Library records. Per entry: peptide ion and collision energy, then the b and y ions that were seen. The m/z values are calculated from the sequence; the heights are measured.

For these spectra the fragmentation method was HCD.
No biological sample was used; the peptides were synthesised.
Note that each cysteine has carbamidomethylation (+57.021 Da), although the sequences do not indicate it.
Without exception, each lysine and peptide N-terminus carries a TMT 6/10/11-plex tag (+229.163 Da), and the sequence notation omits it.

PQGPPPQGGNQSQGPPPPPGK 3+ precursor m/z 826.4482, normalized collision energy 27
314.205   7 [y4(2+)]
362.731   26 [y5(2+)]
376.276   2 [y1]
411.258   36 [y6(2+)]
455.282   9 [b2]
459.784   100 [y7(2+)]
488.295   16 [y8(2+)]
512.303   8 [b3]
530.350   7 [y3]
552.324   3 [y9(2+)]
595.840   4 [y10(2+)]
609.356   4 [b4]
627.403   20 [y4]
706.409   2 [b5]
716.891   1 [y12(2+)]
724.456   40 [y5]
821.508   38 [y6]
918.561   22 [y7]
931.520   17 [b7]
975.582   21 [y8]
988.541   5 [b8]
1045.563   5 [b9]
1103.641   3 [y9]
1159.606   5 [b10]
1190.673   2 [y10]
1287.664   4 [b11]
1374.696   3 [b12]
1502.755   7 [b13]
1559.776   16 [b14]

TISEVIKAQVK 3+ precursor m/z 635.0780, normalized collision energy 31
331.218   42 [b1]
376.276   80 [y1]
444.302   16 [b2]
475.344   27 [y2]
516.352   48 [y5(2+)]
572.895   53 [y6(2+)]
603.403   46 [y3]
615.397   100 [b7(2+)]
622.429   80 [y7(2+)]
650.916   72 [b8(2+)]
660.377   35 [b4]
674.440   68 [y4]
714.945   65 [b9(2+)]
730.466   78 [y9(2+)]
759.445   41 [b5]
764.479   67 [b10(2+)]
787.008   54 [y10(2+)]
872.529   51 [b6]

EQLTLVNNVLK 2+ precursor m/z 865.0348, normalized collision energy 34
359.213   50 [b1]
376.276   100 [y1]
487.271   54 [b2]
489.360   62 [y2]
588.428   18 [y3]
600.355   53 [b3]
701.403   54 [b4]
814.487   63 [b5]
816.514   59 [y5]
913.556   56 [b6]
915.582   43 [y6]
1027.599   18 [b7]
1028.667   27 [y7]
1129.714   37 [y8]
1141.641   24 [b8]
1240.710   24 [b9]
1242.798   16 [y9]
1353.794   20 [b10]
1370.857   16 [y10]

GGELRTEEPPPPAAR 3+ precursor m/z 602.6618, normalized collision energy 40
175.119   50 [y1]
246.156   4 [y2]
256.153   8 [y5(2+)]
287.192   3 [b1]
304.679   12 [y6(2+)]
317.193   1 [y3]
344.213   6 [b2]
353.206   8 [y7(2+)]
371.724   12 [b5(2+)]
414.246   13 [y4]
422.248   3 [b6(2+)]
473.256   42 [b3]
486.769   30 [b7(2+)]
511.299   27 [y5]
551.291   100 [b8(2+)]
586.340   12 [b4]
599.817   47 [b9(2+)]
608.352   29 [y6]
648.343   18 [b10(2+)]
667.365   15 [y12(2+)]
696.870   9 [b11(2+)]
705.404   79 [y7]
745.396   3 [b12(2+)]
780.915   5 [b13(2+)]
816.433   10 [b14(2+)]
834.447   7 [y8]
963.489   4 [y9]
972.531   1 [b7]
1064.537   7 [y10]
1101.574   3 [b8]

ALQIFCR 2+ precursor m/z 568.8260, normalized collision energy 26
175.119   73 [y1]
301.207   44 [b1]
335.150   8 [y2]
414.291   28 [b2]
482.218   12 [y3]
542.350   57 [b3]
595.302   17 [y4]
655.434   100 [b4]
723.361   27 [y5]
802.502   84 [b5]
836.445   51 [y6]
962.533   40 [b6]

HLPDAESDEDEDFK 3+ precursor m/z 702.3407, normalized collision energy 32
240.660   1 [b2(2+)]
262.176   2 [y2(2+)]
289.187   2 [b3(2+)]
346.700   45 [b4(2+)]
367.229   37 [b1]
376.276   81 [y1]
382.219   35 [b5(2+)]
446.740   45 [b6(2+)]
480.313   100 [b2]
490.256   17 [b7(2+)]
523.344   85 [y2]
547.769   58 [b8(2+)]
577.366   2 [b3]
612.291   14 [b9(2+)]
638.371   68 [y3]
669.804   32 [b10(2+)]
692.393   27 [b4]
734.326   7 [b11(2+)]
763.430   18 [b5]
767.414   32 [y4]
791.839   10 [b12(2+)]
813.354   2 [y12(2+)]
882.441   31 [y5]
892.473   20 [b6]
979.505   9 [b7]
1011.483   9 [y6]
1094.532   8 [b8]
1126.510   7 [y7]
1213.542   5 [y8]
1223.574   2 [b9]
1338.601   2 [b10]

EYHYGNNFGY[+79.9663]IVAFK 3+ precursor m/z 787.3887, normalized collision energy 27
359.213   2 [b1]
376.276   22 [y1]
440.214   1 [b5(2+)]
497.235   5 [b6(2+)]
522.276   2 [b2]
523.344   35 [y2]
554.256   19 [b7(2+)]
594.381   62 [y3]
627.791   29 [b8(2+)]
656.301   26 [b9(2+)]
659.335   12 [b3]
693.450   55 [y4]
777.816   100 [b10(2+)]
806.534   25 [y5]
822.398   6 [b4]
834.358   57 [b11(2+)]
851.416   2 [y12(2+)]
879.420   2 [b5]
883.893   27 [b12(2+)]
919.411   14 [b13(2+)]
993.463   5 [b6]
1049.563   8 [y6]
1106.585   14 [y7]
1253.653   3 [y8]

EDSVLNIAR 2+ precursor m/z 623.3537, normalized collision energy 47
175.119   100 [y1]
246.156   16 [y2]
343.221   1 [y6(2+)]
359.213   17 [b1]
473.283   5 [y4]
474.240   46 [b2]
561.272   54 [b3]
586.367   5 [y5]
660.340   50 [b4]
685.436   2 [y6]
772.468   17 [y7]
773.424   24 [b5]
887.467   17 [b6]

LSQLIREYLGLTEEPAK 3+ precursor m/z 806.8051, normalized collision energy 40
272.686   11 [y3(2+)]
343.254   25 [b1]
376.276   78 [y1]
430.286   11 [b2]
447.313   20 [y2]
470.811   12 [b6(2+)]
535.332   8 [b7(2+)]
544.366   100 [y3]
558.345   18 [b3]
616.864   10 [b8(2+)]
671.429   30 [b4]
673.408   20 [y4]
701.916   13 [b10(2+)]
758.458   12 [b11(2+)]
784.513   16 [b5]
802.451   12 [y5]
808.982   12 [b12(2+)]
873.504   17 [b13(2+)]
874.493   10 [y13(2+)]
903.498   15 [y6]
938.025   15 [b14(2+)]
940.614   4 [b6]
986.551   5 [b15(2+)]
1016.583   4 [y7]
1038.581   14 [y16(2+)]
1073.604   13 [y8]
1232.720   5 [b8]
1402.826   7 [b10]
1746.000   6 [b13]

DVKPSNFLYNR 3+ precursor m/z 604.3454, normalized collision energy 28
175.119   63 [y1]
289.162   6 [y2]
345.197   52 [b1]
401.265   100 [b3(2+)]
444.266   8 [b2]
449.792   3 [b4(2+)]
452.225   6 [y3]
493.308   12 [b5(2+)]
505.756   4 [y8(2+)]
550.329   45 [b6(2+)]
623.863   65 [b7(2+)]
680.405   68 [b8(2+)]
684.385   18 [y9(2+)]
712.378   6 [y5]
733.919   43 [y10(2+)]
761.937   32 [b9(2+)]
801.523   3 [b3]
818.959   40 [b10(2+)]
826.421   6 [y6]
1010.505   24 [y8]